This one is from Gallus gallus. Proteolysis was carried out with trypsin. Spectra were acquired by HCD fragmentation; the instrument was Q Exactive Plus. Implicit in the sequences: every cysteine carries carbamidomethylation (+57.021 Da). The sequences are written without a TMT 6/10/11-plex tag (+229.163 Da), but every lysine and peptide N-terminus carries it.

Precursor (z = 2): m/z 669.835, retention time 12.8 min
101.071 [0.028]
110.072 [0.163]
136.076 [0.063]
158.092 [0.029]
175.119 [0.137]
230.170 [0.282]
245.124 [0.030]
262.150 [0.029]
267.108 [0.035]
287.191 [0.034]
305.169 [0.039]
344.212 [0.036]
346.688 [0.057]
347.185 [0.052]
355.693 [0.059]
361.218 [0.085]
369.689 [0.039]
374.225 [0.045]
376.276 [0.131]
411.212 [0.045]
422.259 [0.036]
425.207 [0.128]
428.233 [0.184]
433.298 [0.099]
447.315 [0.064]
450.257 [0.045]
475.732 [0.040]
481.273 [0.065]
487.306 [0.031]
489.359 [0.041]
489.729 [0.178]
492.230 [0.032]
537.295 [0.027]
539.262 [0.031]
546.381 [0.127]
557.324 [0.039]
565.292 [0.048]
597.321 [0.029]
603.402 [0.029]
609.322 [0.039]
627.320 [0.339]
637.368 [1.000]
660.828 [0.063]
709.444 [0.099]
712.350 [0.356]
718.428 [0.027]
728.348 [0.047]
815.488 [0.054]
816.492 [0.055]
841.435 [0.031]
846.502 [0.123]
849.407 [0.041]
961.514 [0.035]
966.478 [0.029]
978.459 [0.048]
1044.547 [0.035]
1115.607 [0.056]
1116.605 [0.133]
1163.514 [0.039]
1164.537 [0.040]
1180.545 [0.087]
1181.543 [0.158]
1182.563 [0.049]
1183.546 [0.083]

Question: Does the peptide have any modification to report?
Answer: No, none to report.

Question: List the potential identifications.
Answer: GYFDHEVSR
Probability correct: 99%

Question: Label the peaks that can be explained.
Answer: {"y1": 175.119, "y2": 262.150, "y3": 361.218, "y5": 627.320, "b1": 287.191, "b2": 450.257, "b3": 597.321, "b4": 712.350, "b5": 849.407, "b5(2+)": 425.207, "b6": 978.459, "b6(2+)": 489.729, "b7(2+)": 539.262, "b8": 1164.537, "y1-NH3": 158.092, "y2-NH3": 245.124, "a2": 422.259, "parent-H2O(2+)": 660.828, "imm. H": 110.072, "imm. Y": 136.076, "whole tag": 230.170}

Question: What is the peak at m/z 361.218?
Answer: For m/z 361.218, the assignment is y3: the last 3 residues (VSR), charge 1+.